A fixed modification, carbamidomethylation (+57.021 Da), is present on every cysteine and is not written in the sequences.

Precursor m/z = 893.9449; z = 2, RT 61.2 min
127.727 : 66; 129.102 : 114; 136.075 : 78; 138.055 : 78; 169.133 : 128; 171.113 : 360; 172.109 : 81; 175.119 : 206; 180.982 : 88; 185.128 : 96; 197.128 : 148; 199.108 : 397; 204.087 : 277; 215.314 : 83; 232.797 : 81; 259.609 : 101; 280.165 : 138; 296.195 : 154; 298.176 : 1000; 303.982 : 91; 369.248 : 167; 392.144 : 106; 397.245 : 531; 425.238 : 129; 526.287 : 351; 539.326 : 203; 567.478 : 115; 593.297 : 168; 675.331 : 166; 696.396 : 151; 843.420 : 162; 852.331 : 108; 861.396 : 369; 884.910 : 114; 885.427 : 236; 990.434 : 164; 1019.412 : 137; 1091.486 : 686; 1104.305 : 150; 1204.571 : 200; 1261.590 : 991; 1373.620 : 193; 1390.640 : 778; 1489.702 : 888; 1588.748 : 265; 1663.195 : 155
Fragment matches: 175.119 = y1, 675.331 = y5, 861.396 = y7, 990.434 = y8, 1091.486 = y9, 1204.571 = y10, 1261.590 = y11, 1390.640 = y12, 1489.702 = y13, 843.420 = y15²⁺, 199.108 = b2, 298.176 = b3, 397.245 = b4, 526.287 = b5, 696.396 = b7, 280.165 = b3-H2O, 171.113 = a2, 369.248 = a4, 885.427 = prec-NH3²⁺, 169.133 = internal PV-CO, 197.128 = internal PV, 296.195 = internal PVV, 425.238 = internal PVVE
Proposed peptides:
- TPVVEGLTEGEEEELR	near certain, 99%
Modified residues: none | Formula: C75H123N19O31 | Theoretical neutral mass: 1785.8632 Da | Mass error: +6.7 ppm | Explained intensity: 74% | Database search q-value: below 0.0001 | Taxon: Mus musculus | Neutral mass: 1785.875 Da | Order not shown by the fragments: G10-E11, E12-L15

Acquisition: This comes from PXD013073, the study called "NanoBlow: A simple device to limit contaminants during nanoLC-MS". The sample derives from Mus musculus. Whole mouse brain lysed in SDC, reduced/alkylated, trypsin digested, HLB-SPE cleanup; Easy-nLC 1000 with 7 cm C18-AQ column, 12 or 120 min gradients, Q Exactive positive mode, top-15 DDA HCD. Recorded for this sample: material: brain tryptic digest; dose: 100 ng peptide injected. enzyme=trypsin. Which instrument and fragmentation? Q Exactive and HCD.